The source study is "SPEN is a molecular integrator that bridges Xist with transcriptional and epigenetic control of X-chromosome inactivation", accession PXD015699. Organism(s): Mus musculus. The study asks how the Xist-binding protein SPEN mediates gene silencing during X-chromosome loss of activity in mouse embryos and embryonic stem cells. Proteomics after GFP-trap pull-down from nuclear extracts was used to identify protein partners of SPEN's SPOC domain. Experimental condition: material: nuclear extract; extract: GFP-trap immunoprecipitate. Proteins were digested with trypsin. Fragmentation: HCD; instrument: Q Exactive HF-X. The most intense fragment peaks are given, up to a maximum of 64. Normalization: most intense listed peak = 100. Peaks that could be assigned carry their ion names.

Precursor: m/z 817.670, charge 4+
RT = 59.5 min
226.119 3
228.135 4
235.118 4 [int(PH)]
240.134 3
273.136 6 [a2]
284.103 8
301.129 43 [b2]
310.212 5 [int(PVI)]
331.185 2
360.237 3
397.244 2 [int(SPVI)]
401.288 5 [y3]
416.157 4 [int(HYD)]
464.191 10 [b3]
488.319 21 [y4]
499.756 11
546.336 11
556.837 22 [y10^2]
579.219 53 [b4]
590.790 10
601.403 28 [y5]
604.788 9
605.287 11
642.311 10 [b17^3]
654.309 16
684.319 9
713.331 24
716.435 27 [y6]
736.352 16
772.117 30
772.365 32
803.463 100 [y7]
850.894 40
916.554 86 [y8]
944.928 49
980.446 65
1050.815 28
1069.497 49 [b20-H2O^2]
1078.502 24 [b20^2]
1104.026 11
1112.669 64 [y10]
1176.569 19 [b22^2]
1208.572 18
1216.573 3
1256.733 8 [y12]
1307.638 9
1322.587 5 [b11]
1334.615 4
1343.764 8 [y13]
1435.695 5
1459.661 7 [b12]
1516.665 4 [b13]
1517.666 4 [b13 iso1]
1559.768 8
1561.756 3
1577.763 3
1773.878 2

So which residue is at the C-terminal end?
It is arginine (R).

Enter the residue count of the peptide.
The peptide has 30 residues.

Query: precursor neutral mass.
M = (m/z − 1.00728) × 4 = 3266.651 Da.

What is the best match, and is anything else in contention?
YHYDPHSVHSVHGPPTLSGSPVISDISLIR
Match probability: 0.99

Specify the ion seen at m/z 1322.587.
The signal at m/z 1322.587 is annotated b11: the first 11 residues (YHYDPHSVHSV), charge 1+.